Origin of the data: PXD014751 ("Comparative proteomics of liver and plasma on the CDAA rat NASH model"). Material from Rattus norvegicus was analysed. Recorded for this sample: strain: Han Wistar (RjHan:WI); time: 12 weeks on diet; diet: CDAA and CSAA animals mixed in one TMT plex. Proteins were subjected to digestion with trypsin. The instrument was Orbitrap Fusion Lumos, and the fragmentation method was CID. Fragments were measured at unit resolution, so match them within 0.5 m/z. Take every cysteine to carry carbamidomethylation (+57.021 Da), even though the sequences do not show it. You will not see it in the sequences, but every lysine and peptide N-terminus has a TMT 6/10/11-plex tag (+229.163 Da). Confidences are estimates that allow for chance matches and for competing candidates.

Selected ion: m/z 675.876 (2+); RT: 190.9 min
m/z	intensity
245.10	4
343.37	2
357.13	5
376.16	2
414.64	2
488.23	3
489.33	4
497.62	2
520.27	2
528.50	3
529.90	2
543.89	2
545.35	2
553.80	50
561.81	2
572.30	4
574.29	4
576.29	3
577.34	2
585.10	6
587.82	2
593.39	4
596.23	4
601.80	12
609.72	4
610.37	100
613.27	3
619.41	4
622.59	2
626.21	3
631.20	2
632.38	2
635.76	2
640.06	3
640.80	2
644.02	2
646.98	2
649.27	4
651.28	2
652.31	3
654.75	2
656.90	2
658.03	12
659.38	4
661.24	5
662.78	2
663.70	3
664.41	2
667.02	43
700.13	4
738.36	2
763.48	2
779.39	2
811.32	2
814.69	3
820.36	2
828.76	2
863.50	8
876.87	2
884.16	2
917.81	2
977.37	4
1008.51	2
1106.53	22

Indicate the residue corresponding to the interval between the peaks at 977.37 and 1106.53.
The residue matching the gap of 129.16 is glutamate (E), residue mass 129.04.

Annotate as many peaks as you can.
245.10 = y2 +LL, 488.23 = y4 +NE, 779.39 = y6 +QY, 1008.51 = y8 +TQ, 572.30 = b3 +LTQ, 863.50 = b5 +QY, 977.37 = b6 +N, 1106.53 = b7 +E, 667.02 = prec-H2O++

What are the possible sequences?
{"LTQQYNELL": "very high, 99%"}

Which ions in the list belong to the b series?
b3, b5, b6 and b7.

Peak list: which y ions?
y2, y4, y6 and y8.

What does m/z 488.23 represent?
You are looking at y4 at m/z 488.23, which corresponds to the last 4 residues (NELL), charge 1+.